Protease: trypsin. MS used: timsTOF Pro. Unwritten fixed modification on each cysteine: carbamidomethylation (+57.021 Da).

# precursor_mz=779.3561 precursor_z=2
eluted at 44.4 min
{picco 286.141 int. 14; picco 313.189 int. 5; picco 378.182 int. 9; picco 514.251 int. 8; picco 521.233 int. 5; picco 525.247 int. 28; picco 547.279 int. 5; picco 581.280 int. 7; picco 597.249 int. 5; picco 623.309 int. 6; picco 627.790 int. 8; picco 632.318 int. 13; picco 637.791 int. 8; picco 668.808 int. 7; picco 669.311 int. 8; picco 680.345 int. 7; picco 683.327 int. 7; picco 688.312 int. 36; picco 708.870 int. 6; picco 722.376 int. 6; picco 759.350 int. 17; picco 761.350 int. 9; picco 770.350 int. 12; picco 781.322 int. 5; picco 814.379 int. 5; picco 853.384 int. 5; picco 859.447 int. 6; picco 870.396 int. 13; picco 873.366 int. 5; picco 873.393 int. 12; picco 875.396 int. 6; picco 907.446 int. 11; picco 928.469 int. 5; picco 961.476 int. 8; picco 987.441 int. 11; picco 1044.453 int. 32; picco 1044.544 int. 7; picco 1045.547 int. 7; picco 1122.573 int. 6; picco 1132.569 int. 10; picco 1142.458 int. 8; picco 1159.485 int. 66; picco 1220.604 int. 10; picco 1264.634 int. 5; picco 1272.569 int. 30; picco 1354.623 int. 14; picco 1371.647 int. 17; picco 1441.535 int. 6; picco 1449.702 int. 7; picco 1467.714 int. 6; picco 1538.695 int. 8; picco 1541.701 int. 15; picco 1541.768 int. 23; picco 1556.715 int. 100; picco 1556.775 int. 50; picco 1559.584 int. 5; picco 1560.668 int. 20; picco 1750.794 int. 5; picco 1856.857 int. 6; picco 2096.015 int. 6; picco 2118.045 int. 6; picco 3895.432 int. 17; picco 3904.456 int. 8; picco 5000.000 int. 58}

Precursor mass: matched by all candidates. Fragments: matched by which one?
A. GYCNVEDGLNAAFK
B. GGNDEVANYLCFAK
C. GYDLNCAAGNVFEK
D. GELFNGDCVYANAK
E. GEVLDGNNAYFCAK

Answer: E

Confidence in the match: 99%
Fragment ions:
378.182 → y3+ +CAK
525.247 → y4+ +F
688.312 → y5+ +Y
759.350 → y6+ +A
873.393 → y7+ +N
987.441 → y8+ +N
1044.453 → y9+ +G
1159.485 → y10+ +D
1272.569 → y11+ +L
1371.647 → y12+ +V
286.141 → b3+ +GEV
514.251 → b5+ +LD
870.396 → b9+
1142.458 → y10-NH3+
1354.623 → y12-NH3+
770.350 → parent-H2O++